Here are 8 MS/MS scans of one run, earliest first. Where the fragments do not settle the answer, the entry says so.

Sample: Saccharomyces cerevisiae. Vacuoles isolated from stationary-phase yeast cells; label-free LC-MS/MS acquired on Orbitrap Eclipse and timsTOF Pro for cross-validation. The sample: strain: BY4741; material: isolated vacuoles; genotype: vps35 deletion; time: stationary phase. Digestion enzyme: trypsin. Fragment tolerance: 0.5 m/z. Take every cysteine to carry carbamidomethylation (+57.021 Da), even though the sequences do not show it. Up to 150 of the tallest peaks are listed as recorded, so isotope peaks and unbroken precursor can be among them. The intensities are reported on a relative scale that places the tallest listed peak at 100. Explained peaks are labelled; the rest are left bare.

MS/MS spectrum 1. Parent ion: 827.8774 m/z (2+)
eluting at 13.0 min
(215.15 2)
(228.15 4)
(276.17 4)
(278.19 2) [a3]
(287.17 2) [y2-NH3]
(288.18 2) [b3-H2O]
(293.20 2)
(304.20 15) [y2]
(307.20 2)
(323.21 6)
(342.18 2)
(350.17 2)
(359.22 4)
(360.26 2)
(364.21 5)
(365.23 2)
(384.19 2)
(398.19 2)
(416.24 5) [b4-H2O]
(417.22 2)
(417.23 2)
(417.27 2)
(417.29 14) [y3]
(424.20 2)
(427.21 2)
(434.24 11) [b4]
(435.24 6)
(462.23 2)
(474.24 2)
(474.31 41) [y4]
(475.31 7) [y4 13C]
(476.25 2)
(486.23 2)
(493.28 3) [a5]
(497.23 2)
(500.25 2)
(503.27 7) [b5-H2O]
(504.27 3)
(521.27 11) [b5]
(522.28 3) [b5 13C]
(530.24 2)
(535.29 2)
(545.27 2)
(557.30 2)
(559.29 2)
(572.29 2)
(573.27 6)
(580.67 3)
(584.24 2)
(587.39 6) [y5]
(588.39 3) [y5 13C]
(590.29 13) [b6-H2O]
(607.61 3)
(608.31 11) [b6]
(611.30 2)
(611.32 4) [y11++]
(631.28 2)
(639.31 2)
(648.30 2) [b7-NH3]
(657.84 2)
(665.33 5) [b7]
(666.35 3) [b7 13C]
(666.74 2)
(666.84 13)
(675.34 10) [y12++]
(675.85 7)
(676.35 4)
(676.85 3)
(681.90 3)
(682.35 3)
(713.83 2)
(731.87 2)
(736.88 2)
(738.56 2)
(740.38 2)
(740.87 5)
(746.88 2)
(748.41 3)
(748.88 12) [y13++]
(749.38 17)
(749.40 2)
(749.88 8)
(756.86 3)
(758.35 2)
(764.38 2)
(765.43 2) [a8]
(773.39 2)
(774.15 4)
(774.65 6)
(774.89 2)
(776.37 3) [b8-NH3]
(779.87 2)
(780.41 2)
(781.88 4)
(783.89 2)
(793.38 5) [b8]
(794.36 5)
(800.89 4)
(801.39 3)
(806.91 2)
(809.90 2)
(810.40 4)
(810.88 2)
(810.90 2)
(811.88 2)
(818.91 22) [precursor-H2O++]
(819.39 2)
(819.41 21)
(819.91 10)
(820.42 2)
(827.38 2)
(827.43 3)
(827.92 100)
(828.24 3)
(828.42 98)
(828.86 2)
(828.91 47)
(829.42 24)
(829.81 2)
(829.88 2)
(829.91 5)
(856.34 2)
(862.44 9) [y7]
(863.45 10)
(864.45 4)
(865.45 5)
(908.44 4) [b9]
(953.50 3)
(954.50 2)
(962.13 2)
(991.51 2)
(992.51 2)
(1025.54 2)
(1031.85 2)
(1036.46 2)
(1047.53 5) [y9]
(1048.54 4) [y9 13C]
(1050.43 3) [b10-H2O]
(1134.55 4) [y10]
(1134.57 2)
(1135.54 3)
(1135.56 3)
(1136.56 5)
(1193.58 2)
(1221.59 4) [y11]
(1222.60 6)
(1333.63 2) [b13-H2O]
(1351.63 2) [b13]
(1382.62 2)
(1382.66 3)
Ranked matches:
#1 GTFQSSGQN[Deamidated]CIGIER | probable
Measured neutral mass: 1653.740 Da

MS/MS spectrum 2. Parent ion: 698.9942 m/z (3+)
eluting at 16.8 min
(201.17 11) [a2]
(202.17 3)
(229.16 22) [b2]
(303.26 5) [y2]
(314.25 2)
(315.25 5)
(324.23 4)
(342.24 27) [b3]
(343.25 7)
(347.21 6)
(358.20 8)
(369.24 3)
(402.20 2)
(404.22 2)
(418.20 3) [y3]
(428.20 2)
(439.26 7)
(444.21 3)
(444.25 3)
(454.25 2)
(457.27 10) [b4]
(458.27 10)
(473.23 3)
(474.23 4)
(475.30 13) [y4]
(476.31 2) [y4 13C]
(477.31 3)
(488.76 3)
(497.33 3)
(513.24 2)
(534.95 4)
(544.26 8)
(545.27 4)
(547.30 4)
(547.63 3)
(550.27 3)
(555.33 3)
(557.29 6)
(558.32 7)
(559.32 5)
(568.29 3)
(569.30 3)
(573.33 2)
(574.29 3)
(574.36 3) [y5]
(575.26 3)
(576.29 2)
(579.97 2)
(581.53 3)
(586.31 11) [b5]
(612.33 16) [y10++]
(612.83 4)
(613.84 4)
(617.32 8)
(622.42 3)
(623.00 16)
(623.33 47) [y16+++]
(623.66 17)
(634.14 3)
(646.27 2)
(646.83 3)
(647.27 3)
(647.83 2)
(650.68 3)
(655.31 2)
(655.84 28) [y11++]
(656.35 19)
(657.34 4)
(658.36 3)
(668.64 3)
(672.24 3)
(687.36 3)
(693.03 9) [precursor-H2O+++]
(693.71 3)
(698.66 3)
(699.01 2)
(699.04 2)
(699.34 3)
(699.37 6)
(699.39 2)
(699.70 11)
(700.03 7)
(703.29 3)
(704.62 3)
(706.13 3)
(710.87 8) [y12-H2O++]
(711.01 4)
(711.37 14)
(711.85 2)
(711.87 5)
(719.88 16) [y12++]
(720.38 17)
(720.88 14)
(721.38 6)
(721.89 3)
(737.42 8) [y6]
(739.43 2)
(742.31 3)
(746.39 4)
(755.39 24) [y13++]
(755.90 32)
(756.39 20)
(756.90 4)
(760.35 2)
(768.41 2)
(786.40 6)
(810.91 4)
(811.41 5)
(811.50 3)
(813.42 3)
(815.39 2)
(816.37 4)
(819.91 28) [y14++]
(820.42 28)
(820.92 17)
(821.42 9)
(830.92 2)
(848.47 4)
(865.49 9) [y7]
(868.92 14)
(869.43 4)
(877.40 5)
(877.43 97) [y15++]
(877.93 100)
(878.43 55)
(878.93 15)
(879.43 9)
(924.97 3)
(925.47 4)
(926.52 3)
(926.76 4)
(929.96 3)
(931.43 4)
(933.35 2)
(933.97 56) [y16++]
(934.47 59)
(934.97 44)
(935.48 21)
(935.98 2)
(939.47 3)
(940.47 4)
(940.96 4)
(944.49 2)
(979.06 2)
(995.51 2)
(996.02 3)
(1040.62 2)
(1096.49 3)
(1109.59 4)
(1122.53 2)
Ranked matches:
#1 DLIDEAQSN[Deamidated]GWQYVGDRK | probable
Measured neutral mass: 2093.961 Da

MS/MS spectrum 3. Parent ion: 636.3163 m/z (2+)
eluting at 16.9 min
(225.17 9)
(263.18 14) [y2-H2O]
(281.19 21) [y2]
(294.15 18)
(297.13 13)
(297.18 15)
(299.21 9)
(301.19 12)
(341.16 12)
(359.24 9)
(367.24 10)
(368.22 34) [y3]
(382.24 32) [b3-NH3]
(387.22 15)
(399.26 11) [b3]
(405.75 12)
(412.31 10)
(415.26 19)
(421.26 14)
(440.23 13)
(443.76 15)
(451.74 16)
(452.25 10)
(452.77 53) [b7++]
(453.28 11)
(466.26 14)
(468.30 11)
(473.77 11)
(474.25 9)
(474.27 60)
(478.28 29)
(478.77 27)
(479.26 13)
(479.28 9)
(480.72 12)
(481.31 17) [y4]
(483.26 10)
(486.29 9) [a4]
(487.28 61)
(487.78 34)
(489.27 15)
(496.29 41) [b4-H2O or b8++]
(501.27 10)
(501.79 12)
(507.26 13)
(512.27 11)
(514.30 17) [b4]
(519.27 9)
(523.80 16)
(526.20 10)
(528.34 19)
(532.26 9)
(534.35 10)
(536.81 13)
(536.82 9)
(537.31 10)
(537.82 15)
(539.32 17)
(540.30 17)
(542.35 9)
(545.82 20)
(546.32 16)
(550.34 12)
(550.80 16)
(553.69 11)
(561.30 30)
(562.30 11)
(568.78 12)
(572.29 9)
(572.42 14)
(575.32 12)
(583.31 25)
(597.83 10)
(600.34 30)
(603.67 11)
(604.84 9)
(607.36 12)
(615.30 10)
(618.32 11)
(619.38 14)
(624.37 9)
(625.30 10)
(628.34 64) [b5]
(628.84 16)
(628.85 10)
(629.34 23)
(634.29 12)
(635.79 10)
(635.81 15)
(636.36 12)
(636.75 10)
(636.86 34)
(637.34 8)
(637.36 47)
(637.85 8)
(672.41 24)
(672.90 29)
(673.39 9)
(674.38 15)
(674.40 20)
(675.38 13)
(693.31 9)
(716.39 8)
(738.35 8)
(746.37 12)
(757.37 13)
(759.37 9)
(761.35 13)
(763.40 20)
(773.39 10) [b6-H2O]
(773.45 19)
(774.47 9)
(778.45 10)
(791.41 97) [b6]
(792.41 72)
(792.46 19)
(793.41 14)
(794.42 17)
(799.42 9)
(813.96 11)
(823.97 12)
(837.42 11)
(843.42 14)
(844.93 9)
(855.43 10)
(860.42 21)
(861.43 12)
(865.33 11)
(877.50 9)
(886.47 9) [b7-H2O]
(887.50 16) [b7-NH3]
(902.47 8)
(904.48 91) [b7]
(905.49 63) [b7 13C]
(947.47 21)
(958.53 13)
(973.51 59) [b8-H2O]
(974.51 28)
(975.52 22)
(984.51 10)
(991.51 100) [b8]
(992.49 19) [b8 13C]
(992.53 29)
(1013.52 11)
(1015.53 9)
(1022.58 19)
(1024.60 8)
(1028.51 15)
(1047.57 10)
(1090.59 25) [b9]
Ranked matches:
#1 ERIN[Deamidated]NYISVY | favoured
#2 ERINN[Deamidated]YISVY | outside chance
Localization is not certain.
Measured neutral mass: 1270.618 Da

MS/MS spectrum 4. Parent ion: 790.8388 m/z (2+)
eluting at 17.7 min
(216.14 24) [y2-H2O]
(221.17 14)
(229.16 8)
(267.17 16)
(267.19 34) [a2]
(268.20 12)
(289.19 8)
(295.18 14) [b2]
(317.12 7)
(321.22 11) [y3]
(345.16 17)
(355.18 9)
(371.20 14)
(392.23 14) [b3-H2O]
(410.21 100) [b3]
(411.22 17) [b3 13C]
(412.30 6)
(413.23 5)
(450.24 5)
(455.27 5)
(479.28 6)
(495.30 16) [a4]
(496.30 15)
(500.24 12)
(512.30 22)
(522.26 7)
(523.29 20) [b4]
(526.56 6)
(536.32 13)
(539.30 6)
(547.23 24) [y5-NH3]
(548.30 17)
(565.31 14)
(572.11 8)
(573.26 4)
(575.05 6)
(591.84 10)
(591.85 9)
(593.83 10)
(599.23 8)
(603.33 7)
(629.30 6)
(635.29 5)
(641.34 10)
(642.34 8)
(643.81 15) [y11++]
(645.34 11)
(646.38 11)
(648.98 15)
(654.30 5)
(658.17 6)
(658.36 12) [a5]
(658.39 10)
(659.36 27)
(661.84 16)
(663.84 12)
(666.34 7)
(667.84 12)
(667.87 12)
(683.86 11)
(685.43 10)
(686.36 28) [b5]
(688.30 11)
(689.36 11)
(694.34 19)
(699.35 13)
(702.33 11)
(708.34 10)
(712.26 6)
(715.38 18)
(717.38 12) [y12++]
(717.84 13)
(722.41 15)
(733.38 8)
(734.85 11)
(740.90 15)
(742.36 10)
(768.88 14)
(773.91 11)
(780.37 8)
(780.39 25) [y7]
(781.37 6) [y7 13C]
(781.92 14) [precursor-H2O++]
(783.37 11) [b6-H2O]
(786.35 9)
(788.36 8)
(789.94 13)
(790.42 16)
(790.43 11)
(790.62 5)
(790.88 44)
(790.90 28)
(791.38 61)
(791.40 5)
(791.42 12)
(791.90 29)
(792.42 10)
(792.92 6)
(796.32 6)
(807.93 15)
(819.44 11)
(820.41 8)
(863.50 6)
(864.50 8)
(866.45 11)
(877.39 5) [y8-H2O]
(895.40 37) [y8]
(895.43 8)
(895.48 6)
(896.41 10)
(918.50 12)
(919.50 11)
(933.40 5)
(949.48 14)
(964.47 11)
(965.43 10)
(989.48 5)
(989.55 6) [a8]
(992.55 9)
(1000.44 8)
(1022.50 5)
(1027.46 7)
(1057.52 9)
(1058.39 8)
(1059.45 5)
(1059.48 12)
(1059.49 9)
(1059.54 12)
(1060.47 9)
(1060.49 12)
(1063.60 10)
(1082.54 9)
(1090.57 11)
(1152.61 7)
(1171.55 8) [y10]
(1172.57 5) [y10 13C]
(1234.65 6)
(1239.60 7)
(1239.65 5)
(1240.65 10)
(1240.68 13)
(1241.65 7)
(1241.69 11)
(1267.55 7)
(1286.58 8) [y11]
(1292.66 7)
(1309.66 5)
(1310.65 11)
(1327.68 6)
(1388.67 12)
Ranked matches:
#1 FFDLYDSEENSSK | secure
Measured neutral mass: 1579.663 Da
Cleavage: one end was not made by the enzyme

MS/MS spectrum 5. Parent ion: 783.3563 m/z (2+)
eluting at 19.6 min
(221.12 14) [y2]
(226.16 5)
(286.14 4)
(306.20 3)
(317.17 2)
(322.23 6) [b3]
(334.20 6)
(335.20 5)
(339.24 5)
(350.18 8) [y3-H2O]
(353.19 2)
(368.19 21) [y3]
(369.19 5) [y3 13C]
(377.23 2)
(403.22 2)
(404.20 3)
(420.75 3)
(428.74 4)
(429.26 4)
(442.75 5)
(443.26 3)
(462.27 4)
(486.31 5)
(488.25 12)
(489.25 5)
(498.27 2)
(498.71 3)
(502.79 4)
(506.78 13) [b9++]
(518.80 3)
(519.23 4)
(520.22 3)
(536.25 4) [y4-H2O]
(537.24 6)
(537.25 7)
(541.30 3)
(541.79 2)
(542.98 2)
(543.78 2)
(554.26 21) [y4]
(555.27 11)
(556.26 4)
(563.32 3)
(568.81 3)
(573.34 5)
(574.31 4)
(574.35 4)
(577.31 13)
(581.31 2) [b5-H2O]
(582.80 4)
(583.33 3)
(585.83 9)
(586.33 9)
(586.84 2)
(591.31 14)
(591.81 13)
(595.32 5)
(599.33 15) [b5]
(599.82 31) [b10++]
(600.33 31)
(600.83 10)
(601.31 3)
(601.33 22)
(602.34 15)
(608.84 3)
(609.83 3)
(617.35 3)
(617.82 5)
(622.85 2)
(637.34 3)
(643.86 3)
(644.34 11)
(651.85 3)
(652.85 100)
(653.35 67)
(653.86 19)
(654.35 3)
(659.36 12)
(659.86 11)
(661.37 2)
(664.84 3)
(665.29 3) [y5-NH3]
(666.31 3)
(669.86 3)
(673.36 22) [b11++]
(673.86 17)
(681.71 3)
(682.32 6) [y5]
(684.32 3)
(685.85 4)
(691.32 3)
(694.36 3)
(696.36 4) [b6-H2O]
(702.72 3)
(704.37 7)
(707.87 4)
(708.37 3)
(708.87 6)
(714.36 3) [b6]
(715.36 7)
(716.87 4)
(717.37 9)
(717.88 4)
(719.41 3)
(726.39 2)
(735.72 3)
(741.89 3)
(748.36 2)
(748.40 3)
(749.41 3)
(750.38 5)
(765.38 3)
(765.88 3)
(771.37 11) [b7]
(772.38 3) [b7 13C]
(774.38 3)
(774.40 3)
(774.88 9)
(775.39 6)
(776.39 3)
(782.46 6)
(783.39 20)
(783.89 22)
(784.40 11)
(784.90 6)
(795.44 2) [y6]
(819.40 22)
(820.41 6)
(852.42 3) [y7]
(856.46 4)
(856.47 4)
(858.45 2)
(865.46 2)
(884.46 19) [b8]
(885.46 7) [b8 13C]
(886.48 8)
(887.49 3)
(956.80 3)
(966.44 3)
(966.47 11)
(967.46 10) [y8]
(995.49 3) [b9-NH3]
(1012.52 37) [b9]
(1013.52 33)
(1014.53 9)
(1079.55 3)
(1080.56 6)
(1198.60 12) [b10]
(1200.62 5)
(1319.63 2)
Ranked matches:
#1 IAHYNN[Deamidated]GLQWFSD | uncertain
#2 IAHYN[Deamidated]NGLQWFSD | outside chance
Localization is not certain.
Measured neutral mass: 1564.698 Da

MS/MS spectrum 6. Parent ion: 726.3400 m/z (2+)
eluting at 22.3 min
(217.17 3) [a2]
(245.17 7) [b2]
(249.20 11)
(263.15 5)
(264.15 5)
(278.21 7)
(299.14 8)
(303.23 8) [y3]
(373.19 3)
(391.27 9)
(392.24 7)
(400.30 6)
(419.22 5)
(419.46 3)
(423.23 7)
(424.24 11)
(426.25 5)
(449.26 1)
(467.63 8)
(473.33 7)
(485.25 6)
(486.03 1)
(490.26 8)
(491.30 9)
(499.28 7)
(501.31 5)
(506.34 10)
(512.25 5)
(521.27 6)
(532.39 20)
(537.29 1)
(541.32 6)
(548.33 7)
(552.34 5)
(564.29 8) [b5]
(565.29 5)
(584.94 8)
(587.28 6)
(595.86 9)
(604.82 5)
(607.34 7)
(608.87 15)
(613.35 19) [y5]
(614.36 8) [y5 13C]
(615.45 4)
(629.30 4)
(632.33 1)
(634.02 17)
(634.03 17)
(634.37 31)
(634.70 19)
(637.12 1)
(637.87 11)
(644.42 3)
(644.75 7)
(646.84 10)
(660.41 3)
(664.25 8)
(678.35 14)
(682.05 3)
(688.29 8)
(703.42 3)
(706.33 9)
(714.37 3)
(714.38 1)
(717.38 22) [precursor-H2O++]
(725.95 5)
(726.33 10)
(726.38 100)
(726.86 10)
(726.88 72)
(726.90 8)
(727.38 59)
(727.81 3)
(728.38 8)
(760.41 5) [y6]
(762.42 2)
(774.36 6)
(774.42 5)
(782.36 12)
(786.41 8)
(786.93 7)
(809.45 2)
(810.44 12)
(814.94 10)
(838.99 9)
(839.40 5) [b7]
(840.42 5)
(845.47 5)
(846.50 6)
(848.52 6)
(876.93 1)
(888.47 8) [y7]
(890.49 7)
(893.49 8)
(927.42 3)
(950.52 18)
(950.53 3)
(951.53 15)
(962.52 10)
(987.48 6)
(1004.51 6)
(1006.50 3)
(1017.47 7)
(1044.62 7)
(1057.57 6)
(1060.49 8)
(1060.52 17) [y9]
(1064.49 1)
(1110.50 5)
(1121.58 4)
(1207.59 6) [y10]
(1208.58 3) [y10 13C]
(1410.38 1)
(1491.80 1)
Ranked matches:
#1 PFFGDQFFYAGR | favoured
Measured neutral mass: 1450.665 Da

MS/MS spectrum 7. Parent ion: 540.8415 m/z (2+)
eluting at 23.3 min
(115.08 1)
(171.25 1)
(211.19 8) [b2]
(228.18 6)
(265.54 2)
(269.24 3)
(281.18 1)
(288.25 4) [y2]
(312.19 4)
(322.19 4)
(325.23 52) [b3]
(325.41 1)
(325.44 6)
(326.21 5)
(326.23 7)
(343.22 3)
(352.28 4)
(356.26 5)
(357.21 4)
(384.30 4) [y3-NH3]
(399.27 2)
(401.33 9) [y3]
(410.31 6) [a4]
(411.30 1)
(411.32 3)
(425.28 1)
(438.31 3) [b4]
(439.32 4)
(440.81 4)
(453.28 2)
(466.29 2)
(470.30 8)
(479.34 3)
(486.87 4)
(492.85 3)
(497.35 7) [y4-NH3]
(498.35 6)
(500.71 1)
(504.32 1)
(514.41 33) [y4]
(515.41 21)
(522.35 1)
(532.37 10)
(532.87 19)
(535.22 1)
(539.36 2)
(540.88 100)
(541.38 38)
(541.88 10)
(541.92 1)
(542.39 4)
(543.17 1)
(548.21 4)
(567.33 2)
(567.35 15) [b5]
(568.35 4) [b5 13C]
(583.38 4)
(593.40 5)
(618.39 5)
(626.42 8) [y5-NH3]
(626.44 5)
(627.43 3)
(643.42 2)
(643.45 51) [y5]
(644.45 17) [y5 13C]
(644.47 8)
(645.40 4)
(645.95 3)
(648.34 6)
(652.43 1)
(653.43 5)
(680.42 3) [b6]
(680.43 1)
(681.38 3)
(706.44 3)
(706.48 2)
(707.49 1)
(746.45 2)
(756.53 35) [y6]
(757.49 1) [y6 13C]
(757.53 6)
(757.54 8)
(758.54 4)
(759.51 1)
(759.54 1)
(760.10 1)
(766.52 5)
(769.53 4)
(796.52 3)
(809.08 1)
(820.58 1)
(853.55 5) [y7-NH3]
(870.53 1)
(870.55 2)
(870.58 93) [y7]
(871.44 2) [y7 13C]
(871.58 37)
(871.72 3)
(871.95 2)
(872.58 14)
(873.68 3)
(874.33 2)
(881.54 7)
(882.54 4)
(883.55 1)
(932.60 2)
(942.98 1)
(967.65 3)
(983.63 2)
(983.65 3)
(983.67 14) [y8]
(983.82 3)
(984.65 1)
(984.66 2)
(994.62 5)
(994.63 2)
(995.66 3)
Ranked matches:
#1 PLNIEILLR | secure
Measured neutral mass: 1079.668 Da

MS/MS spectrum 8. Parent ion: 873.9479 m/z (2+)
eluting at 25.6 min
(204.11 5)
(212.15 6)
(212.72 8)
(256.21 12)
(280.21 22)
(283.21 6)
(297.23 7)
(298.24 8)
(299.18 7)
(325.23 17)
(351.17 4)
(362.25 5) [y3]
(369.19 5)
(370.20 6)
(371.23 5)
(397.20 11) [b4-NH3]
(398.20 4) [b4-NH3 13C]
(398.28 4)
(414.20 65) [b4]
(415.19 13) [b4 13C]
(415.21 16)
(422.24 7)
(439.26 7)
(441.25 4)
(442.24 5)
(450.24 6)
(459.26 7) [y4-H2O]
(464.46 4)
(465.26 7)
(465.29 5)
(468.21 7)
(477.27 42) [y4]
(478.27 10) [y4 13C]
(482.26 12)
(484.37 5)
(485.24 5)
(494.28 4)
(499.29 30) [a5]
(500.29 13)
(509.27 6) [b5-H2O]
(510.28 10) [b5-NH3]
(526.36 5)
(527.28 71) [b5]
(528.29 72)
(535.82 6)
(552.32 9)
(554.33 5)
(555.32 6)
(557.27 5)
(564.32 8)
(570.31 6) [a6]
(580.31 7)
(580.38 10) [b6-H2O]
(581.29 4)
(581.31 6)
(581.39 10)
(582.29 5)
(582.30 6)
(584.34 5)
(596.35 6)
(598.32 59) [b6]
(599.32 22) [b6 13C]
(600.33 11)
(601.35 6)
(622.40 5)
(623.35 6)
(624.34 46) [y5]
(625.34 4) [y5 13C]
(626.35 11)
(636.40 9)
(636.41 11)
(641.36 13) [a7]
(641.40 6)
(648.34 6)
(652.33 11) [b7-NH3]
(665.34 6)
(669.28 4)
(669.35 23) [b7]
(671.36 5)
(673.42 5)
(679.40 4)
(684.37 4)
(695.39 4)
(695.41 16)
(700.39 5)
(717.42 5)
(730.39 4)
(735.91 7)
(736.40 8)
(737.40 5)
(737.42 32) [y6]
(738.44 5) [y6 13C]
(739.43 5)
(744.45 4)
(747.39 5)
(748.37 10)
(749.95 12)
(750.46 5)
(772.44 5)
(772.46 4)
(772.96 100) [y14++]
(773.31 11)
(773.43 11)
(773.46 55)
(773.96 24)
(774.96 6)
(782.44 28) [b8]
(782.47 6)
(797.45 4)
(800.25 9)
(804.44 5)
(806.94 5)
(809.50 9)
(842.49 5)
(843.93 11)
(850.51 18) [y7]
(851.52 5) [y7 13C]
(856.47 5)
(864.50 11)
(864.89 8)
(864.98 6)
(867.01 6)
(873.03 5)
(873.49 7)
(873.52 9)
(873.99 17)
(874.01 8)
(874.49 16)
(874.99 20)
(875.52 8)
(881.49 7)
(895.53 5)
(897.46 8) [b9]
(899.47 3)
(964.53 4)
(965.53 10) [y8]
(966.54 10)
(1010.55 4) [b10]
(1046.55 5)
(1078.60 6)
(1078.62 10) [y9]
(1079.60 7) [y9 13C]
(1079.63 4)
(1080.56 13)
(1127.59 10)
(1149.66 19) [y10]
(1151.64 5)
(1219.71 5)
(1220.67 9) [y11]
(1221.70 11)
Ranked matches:
#1 DSPNIAALDLLFN[Deamidated]SQK | probable
#2 DSPNIAALDLLFNSQ[Deamidated]K | outside chance
Localization is not certain.
Measured neutral mass: 1745.881 Da